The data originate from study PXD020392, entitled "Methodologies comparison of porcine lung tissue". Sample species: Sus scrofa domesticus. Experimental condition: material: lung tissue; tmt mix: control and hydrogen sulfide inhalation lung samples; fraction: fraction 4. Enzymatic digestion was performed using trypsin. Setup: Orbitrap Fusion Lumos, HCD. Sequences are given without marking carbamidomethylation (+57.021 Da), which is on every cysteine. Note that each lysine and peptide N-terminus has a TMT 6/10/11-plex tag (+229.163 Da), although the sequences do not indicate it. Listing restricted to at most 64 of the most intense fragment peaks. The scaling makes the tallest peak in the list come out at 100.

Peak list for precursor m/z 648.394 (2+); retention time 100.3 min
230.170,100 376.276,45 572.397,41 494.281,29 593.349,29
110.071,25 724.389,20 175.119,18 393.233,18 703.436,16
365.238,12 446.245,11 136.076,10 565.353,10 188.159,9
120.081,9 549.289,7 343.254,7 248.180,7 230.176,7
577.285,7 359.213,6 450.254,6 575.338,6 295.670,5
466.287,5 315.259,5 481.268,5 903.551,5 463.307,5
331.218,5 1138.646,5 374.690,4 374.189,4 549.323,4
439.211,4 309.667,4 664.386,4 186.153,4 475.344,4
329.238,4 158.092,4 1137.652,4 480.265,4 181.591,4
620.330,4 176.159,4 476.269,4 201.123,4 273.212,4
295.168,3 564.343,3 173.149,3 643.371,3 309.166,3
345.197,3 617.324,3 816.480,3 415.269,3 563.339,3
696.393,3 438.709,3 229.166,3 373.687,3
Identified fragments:
m/z 376.276: y1+
m/z 475.344: y2+
m/z 572.397: y3+
m/z 703.436: y4+
m/z 903.551: y6+
m/z 393.233: b1+
m/z 494.281: b2+
m/z 593.349: b3+
m/z 724.389: b4+
m/z 476.269: b2-H2O+
m/z 575.338: b3-H2O+
m/z 365.238: a1+
m/z 466.287: a2+
m/z 565.353: a3+
m/z 696.393: a4+
m/z 201.123: TV internal
m/z 136.076: imm(Y)
m/z 230.170: whole tag
Proposed sequence: YTVMPVK
Estimated confidence: 0.99
Modifications: only the fixed ones
Formula: C55[13C]8H104N10[15N]2O14S
Calculated monoisotopic mass: 1294.7725 Da
Neutral mass: 1294.773 Da